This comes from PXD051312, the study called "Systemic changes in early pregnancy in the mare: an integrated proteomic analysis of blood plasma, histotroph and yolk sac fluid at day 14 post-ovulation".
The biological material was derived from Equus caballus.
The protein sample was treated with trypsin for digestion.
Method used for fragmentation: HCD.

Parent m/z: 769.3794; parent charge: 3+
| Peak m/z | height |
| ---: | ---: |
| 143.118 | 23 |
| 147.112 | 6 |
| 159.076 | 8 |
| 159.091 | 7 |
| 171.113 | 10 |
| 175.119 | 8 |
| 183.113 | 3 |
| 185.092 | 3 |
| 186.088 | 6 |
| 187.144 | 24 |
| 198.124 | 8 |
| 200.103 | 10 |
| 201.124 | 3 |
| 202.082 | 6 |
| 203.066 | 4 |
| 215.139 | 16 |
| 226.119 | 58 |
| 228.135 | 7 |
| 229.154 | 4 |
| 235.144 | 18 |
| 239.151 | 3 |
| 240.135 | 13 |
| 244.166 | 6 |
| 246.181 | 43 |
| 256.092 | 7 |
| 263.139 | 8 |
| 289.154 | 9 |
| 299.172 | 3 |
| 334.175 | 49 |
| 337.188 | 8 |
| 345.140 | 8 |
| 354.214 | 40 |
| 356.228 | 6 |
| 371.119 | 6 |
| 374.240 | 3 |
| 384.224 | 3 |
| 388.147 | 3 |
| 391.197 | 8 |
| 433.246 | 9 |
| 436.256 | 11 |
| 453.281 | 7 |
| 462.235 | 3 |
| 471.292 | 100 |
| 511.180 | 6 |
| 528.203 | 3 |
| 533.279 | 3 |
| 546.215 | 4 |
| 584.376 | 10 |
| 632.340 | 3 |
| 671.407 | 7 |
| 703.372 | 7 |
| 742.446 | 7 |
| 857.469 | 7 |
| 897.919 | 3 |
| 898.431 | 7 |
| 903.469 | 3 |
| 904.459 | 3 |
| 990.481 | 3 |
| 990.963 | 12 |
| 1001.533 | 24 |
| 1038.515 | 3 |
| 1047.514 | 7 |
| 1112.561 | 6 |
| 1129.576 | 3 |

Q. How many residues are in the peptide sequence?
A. 23 residues long.

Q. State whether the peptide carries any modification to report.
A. No, there is none to report.

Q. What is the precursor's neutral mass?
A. A neutral mass of 2305.116 Da follows from (m/z − 1.00728) × 3.

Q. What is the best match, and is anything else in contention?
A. GIYVQAANSDSAQGSDASLPQKV, probability 99%

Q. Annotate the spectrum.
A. 143.118 = a2; 159.076 = int(SA); 171.113 = b2; 183.113 = int(SL-H2O); 186.088 = int(AN); 198.124 = int(PQ-CO); 200.103 = int(QA); 201.124 = int(SL); 202.082 = int(NS); 203.066 = int(SD); 226.119 = int(PQ); 228.135 = int(VQ); 229.154 = y2-NH3; 235.144 = int(YV-CO); 246.181 = y2; 263.139 = int(YV); 299.172 = int(VQA); 334.175 = b3; 354.214 = int(PQK); 356.228 = y3-H2O; 374.240 = y3; 388.147 = int(ANSD); 391.197 = int(YVQ); 433.246 = b4; 453.281 = y4-H2O; 462.235 = int(YVQA); 471.292 = y4; 584.376 = y5; 632.340 = b6; 671.407 = y6; 703.372 = b7; 742.446 = y7; 857.469 = y8; 904.459 = b9; 1001.533 = y10; 1112.561 = y11-NH3; 1129.576 = y11